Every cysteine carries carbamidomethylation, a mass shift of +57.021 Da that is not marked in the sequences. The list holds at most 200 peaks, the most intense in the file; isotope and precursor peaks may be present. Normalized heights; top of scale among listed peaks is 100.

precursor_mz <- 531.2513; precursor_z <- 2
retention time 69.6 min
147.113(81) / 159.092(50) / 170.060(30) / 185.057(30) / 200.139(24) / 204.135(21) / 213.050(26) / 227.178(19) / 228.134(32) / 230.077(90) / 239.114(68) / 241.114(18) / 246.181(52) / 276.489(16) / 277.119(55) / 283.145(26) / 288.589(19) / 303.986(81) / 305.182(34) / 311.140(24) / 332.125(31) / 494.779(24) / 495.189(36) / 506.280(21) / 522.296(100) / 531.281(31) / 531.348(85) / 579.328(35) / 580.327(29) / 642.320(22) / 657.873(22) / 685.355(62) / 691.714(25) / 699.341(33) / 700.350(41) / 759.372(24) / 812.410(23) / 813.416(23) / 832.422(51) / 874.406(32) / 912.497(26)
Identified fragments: 147.11 = y1 | 213.05 = b2-NH3 | 230.08 = b2 | 246.18 = y2 | 522.30 = y4 | 685.36 = y5 | 832.42 = y6
Possible sequences: {"DNFYFEVK": "99%"}
Modified residues: none; Bond coverage: 5 of 7; Taxon: Bos taurus

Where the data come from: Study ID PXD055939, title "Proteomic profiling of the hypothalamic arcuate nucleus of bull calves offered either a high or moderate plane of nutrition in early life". The sample was prepared from Bos taurus. Recorded for this sample: material: hypothalamic arcuate nucleus. The proteins were cleaved with trypsin. For these measurements the instrument was Q Exactive HF and fragmentation was done by HCD.